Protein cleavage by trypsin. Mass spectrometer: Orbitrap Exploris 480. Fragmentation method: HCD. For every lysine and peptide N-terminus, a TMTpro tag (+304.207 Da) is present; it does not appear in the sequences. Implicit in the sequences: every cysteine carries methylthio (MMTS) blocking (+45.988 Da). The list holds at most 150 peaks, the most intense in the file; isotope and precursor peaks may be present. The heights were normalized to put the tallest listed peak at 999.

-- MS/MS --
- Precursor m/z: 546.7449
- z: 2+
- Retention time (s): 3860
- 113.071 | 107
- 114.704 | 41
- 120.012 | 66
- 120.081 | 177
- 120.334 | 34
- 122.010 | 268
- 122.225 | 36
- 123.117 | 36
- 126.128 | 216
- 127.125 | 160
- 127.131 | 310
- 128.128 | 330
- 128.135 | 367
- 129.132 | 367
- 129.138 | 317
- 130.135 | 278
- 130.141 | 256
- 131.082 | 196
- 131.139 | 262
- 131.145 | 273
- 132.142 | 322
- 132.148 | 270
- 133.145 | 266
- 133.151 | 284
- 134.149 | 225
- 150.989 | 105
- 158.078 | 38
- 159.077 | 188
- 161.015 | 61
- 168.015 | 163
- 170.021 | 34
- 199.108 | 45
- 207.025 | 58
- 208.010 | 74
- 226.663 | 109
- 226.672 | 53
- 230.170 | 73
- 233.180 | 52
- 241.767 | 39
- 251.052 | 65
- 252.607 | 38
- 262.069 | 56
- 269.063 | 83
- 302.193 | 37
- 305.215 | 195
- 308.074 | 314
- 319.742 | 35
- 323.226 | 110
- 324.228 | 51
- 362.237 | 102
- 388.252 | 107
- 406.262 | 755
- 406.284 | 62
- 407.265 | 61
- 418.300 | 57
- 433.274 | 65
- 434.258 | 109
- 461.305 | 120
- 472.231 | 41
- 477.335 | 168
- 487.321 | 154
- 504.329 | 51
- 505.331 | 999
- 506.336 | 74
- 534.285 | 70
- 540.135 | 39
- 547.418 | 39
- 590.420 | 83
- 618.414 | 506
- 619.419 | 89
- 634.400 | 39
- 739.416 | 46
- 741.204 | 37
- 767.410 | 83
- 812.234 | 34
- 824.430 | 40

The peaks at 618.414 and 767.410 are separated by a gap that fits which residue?
The residue mass of cysteine (C) with methylthio (MMTS) blocking is 148.997, which matches the gap of 148.996.

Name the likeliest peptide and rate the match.
* TVLCGTC (99%)

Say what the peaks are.
126.128 [reporter]; 127.125 [reporter]; 127.131 [reporter]; 128.128 [reporter]; 128.135 [reporter]; 129.132 [reporter]; 129.138 [reporter]; 130.135 [reporter]; 130.141 [reporter]; 131.082 [internal-GT-CO]; 131.139 [reporter]; 131.145 [reporter]; 132.142 [reporter]; 132.148 [reporter]; 133.145 [reporter]; 133.151 [reporter]; 134.149 [reporter]; 159.077 [internal-GT]; 168.015 [y(1)]; 207.025 [internal-CG]; 251.052 [y(2)-H2O]; 269.063 [y(2)]; 305.215 [whole tag]; 308.074 [y(3)-H2O]; 406.262 [b(1)]; 407.265 [b(1) iso1]; 477.335 [a(2)]; 487.321 [b(2)-H2O]; 505.331 [b(2)]; 506.336 [b(2) iso1]; 590.420 [a(3)]; 618.414 [b(3)]; 619.419 [b(3) iso1]; 739.416 [a(4)]; 767.410 [b(4)]; 824.430 [b(5)]